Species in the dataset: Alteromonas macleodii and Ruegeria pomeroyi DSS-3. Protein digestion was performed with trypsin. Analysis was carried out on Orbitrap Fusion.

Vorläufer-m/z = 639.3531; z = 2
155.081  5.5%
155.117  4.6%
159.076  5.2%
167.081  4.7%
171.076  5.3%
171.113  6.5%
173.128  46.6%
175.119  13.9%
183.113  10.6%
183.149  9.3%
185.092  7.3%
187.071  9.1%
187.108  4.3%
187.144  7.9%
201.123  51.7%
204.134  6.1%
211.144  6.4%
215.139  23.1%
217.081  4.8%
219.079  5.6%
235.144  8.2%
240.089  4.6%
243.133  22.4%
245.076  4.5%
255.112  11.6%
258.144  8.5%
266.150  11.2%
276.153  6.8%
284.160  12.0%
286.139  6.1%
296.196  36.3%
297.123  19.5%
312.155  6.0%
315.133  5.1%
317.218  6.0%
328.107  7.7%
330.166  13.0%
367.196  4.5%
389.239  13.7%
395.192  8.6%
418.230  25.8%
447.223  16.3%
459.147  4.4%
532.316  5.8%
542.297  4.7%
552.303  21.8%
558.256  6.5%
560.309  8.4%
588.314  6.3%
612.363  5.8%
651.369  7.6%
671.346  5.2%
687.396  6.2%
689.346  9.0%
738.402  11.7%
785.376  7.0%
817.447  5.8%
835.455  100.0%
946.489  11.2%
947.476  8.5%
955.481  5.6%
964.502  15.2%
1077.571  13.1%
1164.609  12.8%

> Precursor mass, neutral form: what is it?
A neutral mass of 1276.692 Da follows from (m/z − 1.00728) × 2.

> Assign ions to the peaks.
m/z 276.15: y2 +EK
m/z 389.24: y3 +L
m/z 552.30: y4 +Y
m/z 651.37: y5 +V
m/z 738.40: y6 +S
m/z 835.46: y7 +P
m/z 418.23: y7^2
m/z 964.50: y8 +E
m/z 1077.57: y9 +L
m/z 1164.61: y10 +S
m/z 201.12: b2 +LS
m/z 258.14: y2-H2O
m/z 817.45: y7-H2O
m/z 946.49: y8-H2O
m/z 947.48: y8-NH3
m/z 183.11: b2-H2O
m/z 296.20: b3-H2O
m/z 173.13: a2
m/z 167.08: internal PS-H2O
m/z 185.09: internal PS
m/z 187.11: internal SV
m/z 215.14: internal LE-CO
m/z 243.13: internal LE
m/z 266.15: internal PSV-H2O
m/z 284.16: internal PSV
m/z 312.16: internal SLE-H2O
m/z 330.17: internal SLE
m/z 447.22: internal PSVY
m/z 560.31: internal PSVYL
m/z 689.35: internal PSVYLE

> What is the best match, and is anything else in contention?
LSLEPSVYLEK, 99%

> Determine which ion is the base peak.
m/z 835.455 is identified as y7, representing the last 7 residues (PSVYLEK), charge 1+.

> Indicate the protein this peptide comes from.
Heparinase II/III-like C-terminal domain-containing protein (SPO3375, Q5LN37, Ruegeria pomeroyi), residues 514 to 524.

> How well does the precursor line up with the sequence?
Error in ppm: +0.1 (calculated m/z 639.3530).